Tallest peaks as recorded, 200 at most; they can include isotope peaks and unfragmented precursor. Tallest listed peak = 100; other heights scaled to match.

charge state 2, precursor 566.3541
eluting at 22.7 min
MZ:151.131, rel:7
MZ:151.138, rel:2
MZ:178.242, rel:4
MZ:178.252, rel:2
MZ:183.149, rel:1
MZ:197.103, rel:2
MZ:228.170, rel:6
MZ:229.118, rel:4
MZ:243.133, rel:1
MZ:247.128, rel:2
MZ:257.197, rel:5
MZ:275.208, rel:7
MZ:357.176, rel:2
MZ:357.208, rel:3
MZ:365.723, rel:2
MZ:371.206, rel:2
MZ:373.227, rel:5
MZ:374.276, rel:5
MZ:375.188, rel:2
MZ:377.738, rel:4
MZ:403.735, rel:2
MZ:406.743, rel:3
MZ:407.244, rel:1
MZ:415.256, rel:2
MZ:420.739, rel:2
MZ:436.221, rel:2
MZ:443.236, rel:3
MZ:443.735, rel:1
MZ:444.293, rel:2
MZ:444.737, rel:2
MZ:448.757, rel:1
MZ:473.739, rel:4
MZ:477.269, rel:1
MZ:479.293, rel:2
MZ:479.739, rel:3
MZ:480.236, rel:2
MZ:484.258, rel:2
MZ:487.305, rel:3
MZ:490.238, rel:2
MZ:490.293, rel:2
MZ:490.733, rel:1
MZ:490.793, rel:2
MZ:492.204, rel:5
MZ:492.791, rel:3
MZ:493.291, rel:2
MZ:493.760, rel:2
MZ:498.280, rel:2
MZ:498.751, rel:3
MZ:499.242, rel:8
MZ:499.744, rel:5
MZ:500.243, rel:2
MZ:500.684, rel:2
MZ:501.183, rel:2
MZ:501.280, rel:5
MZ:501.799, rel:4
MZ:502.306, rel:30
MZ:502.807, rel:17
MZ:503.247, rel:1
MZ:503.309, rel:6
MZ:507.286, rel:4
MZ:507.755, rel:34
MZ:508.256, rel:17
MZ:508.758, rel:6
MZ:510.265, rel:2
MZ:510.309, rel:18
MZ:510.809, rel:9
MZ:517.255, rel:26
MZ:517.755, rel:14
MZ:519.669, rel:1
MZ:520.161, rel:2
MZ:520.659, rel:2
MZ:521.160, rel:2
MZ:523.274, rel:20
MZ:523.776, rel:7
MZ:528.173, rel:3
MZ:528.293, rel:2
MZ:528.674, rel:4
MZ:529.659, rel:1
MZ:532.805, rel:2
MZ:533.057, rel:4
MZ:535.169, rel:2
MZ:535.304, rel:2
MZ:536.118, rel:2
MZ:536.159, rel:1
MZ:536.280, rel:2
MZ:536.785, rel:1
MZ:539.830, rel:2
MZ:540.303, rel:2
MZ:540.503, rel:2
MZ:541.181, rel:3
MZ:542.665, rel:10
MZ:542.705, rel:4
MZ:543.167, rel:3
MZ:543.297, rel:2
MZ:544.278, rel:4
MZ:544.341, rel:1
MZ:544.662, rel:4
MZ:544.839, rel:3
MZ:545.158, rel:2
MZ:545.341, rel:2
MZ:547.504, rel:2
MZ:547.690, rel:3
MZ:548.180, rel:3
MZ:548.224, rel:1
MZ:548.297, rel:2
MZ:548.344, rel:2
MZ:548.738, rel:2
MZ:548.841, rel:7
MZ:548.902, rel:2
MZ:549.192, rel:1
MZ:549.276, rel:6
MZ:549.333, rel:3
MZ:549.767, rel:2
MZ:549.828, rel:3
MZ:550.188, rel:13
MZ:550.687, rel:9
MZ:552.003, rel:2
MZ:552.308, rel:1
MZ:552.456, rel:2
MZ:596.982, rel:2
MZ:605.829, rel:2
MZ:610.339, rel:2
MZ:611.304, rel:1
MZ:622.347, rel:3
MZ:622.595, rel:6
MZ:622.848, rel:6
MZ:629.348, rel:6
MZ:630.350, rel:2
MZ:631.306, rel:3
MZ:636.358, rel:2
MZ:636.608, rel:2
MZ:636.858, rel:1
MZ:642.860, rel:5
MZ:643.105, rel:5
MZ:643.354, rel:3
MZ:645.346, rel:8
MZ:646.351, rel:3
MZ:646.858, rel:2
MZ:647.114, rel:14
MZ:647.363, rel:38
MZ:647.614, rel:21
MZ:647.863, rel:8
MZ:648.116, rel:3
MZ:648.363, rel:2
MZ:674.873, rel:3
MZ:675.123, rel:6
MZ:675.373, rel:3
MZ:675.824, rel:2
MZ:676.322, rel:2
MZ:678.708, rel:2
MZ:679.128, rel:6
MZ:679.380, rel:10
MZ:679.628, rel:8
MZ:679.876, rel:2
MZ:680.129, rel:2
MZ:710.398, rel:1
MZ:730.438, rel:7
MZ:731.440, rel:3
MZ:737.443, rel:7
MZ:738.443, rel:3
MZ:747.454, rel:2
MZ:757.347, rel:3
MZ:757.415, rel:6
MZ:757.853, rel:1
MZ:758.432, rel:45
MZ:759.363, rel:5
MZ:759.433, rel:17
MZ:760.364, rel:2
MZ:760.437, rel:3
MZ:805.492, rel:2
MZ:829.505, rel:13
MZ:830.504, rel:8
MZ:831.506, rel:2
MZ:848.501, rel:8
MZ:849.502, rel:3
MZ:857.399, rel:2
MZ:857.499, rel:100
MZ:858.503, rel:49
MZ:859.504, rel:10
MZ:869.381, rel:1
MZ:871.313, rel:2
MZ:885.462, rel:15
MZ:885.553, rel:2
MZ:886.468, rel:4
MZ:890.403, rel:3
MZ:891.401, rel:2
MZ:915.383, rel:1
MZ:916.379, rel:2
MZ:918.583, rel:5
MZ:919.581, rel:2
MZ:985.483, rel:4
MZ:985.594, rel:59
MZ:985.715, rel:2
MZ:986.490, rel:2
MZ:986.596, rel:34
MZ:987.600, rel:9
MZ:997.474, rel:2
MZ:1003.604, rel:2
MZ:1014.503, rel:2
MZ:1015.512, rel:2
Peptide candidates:
1. GRIGNFIVKK (prob. 98%)
Formula: C52H90N16O12
Precursor mass error: +1.1 ppm
Explained intensity: 35%
Backbone bonds with an ion: 7 of 9
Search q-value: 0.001
Neutral mass: 1130.694 Da
Residues whose order the peaks leave open: G1-R2, G4-N5
What each peak is: b8 at 857.499 | b9 at 985.594 | b8+i at 858.503 | b7 at 758.432 | b9+i at 986.596 | b7+i at 759.433 | a8 at 829.505 | b8+2i at 859.504 | b9+2i at 987.600 | a8+i at 830.504 | b6 at 645.346 | a7 at 730.438 | y2 at 275.208 | y2-18 at 257.197 | y3 at 374.276 | y8 at 918.583 | b7+2i at 760.437 | a7+i at 731.440 | b6+i at 646.351 | b5 at 498.280 | a8+2i at 831.506 | y8+i at 919.581 | b2-17 at 197.103 | b7-17^2 at 371.206 | y7 at 805.492 | b8-17^2 at 420.739
Another precursor seems to contribute: KLMQQQQEV/2 at m/z 566.30, with y2 at 247.128 | b3 at 373.227 | y3 at 375.188 | y4 at 503.247 | b5 at 629.348 | y5 at 631.306 | y6 at 759.363 | b7 at 885.462 | y7 at 890.403 | b8 at 1014.503

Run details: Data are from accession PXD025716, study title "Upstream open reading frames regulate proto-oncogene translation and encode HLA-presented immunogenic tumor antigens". Source organism: Homo sapiens. Conditions of this sample: material: CD34-enriched hematopoietic progenitor cells from mobilized blood; clinical group: benign (no hematological malignancy); extract: HLA class I peptides (W6/32 immunoaffinity); method: nano-LC-MS/MS, Orbitrap Fusion Lumos, CID, positive. Prep note: protease digestion skipped. Acquired with CID fragmentation.